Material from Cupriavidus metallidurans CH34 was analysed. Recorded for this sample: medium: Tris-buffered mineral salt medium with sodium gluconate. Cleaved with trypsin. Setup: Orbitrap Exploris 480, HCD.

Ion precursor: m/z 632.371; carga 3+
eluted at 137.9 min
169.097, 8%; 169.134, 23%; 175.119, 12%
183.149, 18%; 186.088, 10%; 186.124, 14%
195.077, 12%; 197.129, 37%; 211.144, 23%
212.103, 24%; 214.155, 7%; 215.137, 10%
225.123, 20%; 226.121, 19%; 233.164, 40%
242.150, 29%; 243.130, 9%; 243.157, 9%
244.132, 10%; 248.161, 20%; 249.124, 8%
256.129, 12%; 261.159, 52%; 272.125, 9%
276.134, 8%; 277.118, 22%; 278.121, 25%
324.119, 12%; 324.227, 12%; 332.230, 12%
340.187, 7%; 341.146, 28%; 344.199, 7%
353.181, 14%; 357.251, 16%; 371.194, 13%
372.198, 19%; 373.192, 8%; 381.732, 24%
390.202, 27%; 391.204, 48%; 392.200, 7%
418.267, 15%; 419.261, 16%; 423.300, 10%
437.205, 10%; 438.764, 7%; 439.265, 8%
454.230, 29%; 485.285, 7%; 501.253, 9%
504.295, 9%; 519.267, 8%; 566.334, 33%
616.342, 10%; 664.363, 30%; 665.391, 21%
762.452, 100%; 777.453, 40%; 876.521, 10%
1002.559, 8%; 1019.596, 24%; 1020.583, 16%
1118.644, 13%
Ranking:
#1 NPELPLIVGSLPVFSKK[Carbamidomethyl] - very low
#2 NPELPLIVGSLPVFSK[Carbamidomethyl]K - very low
Measured neutral mass: 1894.091 Da
Fragment ions for the first candidate:
186.124: y1-18
195.077: b2-17
212.103: b2
226.121: int(VGS-18)
244.132: int(VGS)
324.119: b3-17
324.227: int(LPL)
332.230: y2
340.187: int(PEL)
341.146: b3
344.199: int(PVF)
381.732: y6(2+)
419.261: y3
423.300: int(PLIV)
437.205: b4-17
454.230: b4
566.334: y4
664.363: b6
665.391: y5
762.452: y6
777.453: b7
876.521: b8
1002.559: b10-18
1019.596: y9
1020.583: b10
1118.644: y10